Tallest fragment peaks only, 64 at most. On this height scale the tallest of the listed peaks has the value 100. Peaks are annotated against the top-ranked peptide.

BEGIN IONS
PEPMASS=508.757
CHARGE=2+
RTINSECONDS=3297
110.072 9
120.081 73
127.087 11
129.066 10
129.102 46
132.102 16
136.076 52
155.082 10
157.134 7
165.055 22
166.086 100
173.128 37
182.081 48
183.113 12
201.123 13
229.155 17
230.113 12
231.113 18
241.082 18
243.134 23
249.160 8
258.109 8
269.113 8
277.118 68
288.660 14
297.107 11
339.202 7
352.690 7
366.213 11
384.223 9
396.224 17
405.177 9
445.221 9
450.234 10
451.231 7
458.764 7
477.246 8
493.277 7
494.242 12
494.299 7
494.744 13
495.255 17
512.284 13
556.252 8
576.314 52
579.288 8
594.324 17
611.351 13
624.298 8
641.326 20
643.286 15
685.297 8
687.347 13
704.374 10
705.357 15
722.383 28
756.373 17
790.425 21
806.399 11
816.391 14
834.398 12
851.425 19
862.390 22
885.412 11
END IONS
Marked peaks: y1 166.086 | y7 806.399 | b3 339.202 | b4 396.224 | b5 493.277 | b6 594.324 | b7 722.383 | b8 851.425 | y2-H2O 277.118 | y3-H2O 405.177 | b6-H2O 576.314 | b6-H2O++ 288.660 | b7-H2O 704.374 | b7-NH3 705.357 | b7-H2O++ 352.690 | b8-NH3 834.398 | a2 183.113 | int GP-CO 127.087 | int GP 155.082 | int TQ 230.113 | int QE 258.109 | int KGPT 384.223 | imm F 120.081
Peptide candidates:
1) [Gln->pyro-Glu]-QVKGPTQEF (prob. 0.99)
Modifications: cyclisation to pyroglutamate on the N-terminus
Elemental formula: C46H69N11O15
Monoisotopic mass: 1015.4975 Da
Intensity explained: 45%
Bonds covered: 7 of 8
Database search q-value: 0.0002

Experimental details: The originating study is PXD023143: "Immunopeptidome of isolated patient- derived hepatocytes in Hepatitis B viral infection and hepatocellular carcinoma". Derived from Homo sapiens. Recorded for this sample: extract: HLA-I bound peptides (immunoprecipitation). Peptides analyzed as is, no protease digest. The peptide ions were fragmented by HCD; the mass spectrometer was Orbitrap Fusion Lumos.